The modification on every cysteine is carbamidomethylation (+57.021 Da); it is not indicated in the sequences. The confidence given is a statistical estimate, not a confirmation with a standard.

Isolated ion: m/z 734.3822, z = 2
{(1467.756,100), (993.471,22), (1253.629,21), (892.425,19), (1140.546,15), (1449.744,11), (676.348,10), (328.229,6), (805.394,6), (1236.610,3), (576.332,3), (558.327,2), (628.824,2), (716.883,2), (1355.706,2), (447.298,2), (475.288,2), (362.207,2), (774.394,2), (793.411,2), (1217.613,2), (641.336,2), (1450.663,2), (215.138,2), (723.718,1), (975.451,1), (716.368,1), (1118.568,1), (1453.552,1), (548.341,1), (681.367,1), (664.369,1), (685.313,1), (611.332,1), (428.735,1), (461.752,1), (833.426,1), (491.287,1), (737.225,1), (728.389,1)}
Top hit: TLLFTSEGEK[hydroxyisobutyryl]EK (prob. 0.90)
Modifications: hydroxyisobutyrylation on K10
Molecular formula: C65H106N14O24
Calculated monoisotopic mass: 1466.7504 Da
Precursor error: -0.4 ppm
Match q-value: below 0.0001
From protein: Carbonic anhydrase 5B, mitochondrial (Ca5b, Q9QZA0)
Protein positions: 264-275
Species: Mus musculus
Labelled peaks: b2+ at 215.138, b3+ at 328.229, int. LFT at 362.207, a4+ at 447.298, b4+ at 475.288, a5+ at 548.341, b5-H2O+ at 558.327, b5+ at 576.332, y5+ at 676.348, b7-H2O+ at 774.394, y6+ at 805.394, y7+ at 892.425, y8-H2O+ at 975.451, y8+ at 993.471, y9+ at 1140.546, y10-NH3+ at 1236.610, y10+ at 1253.629, p+ at 1467.756

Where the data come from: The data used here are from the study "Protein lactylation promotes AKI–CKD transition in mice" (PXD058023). Origin (species): Mus musculus. The sample: material: kidney. Digestion of the proteins employed trypsin. Instrument = timsTOF Pro. Processing: isotope clusters collapsed and converted to charge 1; other peaks left as measured.